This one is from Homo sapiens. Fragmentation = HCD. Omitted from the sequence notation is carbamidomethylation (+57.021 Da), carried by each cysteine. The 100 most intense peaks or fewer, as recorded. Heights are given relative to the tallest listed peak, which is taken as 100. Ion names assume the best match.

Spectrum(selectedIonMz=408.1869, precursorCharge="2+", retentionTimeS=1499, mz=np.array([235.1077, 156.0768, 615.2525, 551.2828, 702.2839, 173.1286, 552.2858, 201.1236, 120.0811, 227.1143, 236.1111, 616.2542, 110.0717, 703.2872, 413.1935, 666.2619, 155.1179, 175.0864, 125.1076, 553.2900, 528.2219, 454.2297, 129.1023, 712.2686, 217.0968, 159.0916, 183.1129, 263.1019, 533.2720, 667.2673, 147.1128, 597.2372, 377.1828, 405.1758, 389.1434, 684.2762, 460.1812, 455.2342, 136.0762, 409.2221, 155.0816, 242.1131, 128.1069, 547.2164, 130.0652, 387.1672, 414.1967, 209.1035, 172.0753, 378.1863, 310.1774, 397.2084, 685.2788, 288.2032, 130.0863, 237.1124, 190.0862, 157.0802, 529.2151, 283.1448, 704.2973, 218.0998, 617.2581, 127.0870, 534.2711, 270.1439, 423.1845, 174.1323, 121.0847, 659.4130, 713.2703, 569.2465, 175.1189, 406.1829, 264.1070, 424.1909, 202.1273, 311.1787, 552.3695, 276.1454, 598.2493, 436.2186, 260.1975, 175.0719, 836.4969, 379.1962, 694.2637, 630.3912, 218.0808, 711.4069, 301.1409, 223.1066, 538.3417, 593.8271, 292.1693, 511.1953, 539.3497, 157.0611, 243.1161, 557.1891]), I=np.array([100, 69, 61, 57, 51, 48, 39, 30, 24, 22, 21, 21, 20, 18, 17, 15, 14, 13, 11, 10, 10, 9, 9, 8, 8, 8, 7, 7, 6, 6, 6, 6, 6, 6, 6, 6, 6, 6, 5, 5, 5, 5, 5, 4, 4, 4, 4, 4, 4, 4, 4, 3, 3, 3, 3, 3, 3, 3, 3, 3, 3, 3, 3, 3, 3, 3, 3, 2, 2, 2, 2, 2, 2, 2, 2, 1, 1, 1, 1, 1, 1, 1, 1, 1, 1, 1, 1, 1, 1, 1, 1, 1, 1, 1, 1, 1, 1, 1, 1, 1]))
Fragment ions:
y1: 156.0768
y2: 227.1143
y3: 413.1935
y4: 528.2219
y5: 615.2525
y6: 702.2839
b2: 201.1236
y2-H2O: 209.1035
y5-H2O: 597.2372
y6-H2O: 684.2762
b2-H2O: 183.1129
b3-H2O: 270.1439
a2: 173.1286
internal SS-H2O: 157.0611
internal SS: 175.0719
internal SDW: 389.1434
internal SDWA: 460.1812
Imm-H: 110.0717
Imm-W: 159.0916
y1 M+1: 157.0802
a2 M+1: 174.1323
b2 M+1: 202.1273
y3 M+1: 414.1967
y5 M+1: 616.2542
y5 M+2: 617.2581
y6-H2O M+1: 685.2788
y6 M+1: 703.2872
Peptide call: LSSDWAH
Posterior probability: 0.99
Mods: none
Mass error: -2.1 ppm
Cleavages seen: 6 of 6
Measured neutral mass: 814.359 Da
Order not shown by the fragments: none